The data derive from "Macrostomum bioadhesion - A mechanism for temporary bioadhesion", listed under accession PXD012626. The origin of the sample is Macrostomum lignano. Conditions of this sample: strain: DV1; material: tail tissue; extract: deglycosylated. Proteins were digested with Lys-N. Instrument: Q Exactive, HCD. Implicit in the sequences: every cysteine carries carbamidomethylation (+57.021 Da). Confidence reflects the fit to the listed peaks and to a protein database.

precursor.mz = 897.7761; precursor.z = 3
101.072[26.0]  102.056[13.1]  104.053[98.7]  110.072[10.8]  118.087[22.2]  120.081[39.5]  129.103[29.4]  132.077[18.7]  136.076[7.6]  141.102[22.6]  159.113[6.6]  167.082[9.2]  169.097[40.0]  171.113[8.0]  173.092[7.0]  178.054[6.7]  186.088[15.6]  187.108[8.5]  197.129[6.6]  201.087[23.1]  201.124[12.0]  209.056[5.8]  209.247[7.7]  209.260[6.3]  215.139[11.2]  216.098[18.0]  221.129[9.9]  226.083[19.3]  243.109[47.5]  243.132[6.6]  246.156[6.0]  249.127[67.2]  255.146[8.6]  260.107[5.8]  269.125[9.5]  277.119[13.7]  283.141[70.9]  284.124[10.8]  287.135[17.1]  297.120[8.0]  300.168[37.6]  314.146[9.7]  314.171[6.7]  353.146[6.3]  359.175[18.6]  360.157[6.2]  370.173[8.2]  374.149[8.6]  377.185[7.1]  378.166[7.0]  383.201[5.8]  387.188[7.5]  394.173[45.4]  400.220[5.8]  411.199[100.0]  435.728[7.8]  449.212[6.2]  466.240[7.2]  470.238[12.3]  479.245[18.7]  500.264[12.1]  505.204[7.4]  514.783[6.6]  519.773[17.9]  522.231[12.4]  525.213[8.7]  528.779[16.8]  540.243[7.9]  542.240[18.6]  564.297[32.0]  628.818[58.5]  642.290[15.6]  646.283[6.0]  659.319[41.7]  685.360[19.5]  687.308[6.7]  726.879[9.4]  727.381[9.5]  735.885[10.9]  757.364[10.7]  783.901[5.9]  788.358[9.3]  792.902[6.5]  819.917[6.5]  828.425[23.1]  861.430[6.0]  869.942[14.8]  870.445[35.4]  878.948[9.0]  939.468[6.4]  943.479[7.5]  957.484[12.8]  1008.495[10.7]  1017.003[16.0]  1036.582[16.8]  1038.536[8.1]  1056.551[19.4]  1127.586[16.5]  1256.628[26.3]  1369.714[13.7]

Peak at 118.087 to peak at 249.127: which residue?
The residue matching the gap of 131.040 is methionine (M), residue mass 131.040.

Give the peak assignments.
101.07  imm(Q)
102.06  imm(E)
104.05  imm(M)
110.07  imm(H)
118.09  y1
120.08  imm(F)
136.08  imm(Y)
141.10  internal PA-CO
159.11  internal SV-CO
169.10  internal PA
171.11  internal VA
173.09  internal AT
186.09  internal NA
187.11  internal SV
197.13  internal IT-H2O
201.09  internal AE
201.12  internal LS
215.14  internal IT
216.10  internal TN
243.11  internal NQ
249.13  y2
260.11  internal QM
269.13  internal TNA-H2O
277.12  internal FE
283.14  internal PAN
287.14  internal TNA
314.15  internal ANQ
314.17  internal AEI
359.18  y3-H2O
360.16  y3-NH3
374.15  internal NQM
377.19  y3
378.17  internal TFE
387.19  internal SVAE
400.22  internal ITNA
411.20  internal PANQ
435.73  b7^2
470.24  b8-H2O^2
479.25  b8^2
500.26  b4
519.77  b9-H2O^2
528.78  b9^2
542.24  internal PANQM
564.30  b10^2
628.82  b11^2
642.29  y6-NH3
659.32  y6
685.36  b12^2
726.88  b13-H2O^2
727.38  b13-H2O^2 isotope
735.89  b13^2
757.36  b6
783.90  b14-H2O^2
788.36  y7
792.90  b14^2
819.92  b15-NH3^2
828.43  b15^2
869.94  b16-H2O^2
870.45  b7
878.95  b16^2
939.47  b8-H2O
943.48  b17-H2O^2
957.48  b8
1008.50  b18-NH3^2
1017.00  b18^2
1038.54  b9-H2O
1056.55  b9
1127.59  b10
1256.63  b11
1369.71  b12

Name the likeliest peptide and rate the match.
KAYHEQLSVAEITNATFEPANQMV [99%]

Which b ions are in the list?
b4, b6, b7, b8, b9, b10, b11, b12, b13, b14, b15, b16 and b18.